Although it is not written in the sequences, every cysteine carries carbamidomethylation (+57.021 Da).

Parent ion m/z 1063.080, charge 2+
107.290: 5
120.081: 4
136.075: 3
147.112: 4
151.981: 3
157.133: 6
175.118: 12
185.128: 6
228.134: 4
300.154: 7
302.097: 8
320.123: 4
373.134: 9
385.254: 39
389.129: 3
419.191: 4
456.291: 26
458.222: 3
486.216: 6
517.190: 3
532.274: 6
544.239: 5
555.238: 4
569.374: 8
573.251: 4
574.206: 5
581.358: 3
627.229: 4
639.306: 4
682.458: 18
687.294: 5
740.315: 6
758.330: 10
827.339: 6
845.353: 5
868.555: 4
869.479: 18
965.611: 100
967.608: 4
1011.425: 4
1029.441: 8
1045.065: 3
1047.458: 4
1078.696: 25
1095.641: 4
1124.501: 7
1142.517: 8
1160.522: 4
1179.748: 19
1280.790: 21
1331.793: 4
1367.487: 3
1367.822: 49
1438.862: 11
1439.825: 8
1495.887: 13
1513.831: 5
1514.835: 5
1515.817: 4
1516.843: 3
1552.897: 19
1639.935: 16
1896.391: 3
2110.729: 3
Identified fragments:
175.12  y1
385.25  y3
456.29  y4
569.37  y5
682.46  y6
868.56  y8
965.61  y9
1078.70  y10
1179.75  y11
1280.79  y12
1367.82  y13
1438.86  y14
1495.89  y15
1552.90  y16
1639.94  y17
185.13  b2
300.15  b3
486.22  b5
573.25  b6
687.29  b8
758.33  b9
845.35  b10
1047.46  b12
555.24  b6-18
740.32  b9-18
1029.44  b12-18
1142.52  b13-18
157.13  a2
458.22  a5
302.10  int. DGE
389.13  int. DGES
First choice: ALDGESGGASTTLPSVLLAPIR 0.99
PTMs: none | Formula: C92H157N25O32 | Calculated mass: 2124.1426 Da | Explained intensity: 75% | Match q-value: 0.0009 | Organism: Marchantia polymorpha | Measured neutral mass: 2124.145 Da | Peptide ends: one end was not made by the enzyme | Order taken from the database: A1-L2, G4-E5, S15-V16, P20-I21

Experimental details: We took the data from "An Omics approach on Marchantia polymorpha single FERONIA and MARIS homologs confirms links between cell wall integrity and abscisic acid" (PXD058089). Sample from Marchantia polymorpha. The proteins were cleaved with trypsin. The mass spectrometer used was Q Exactive Plus, with HCD as the fragmentation method.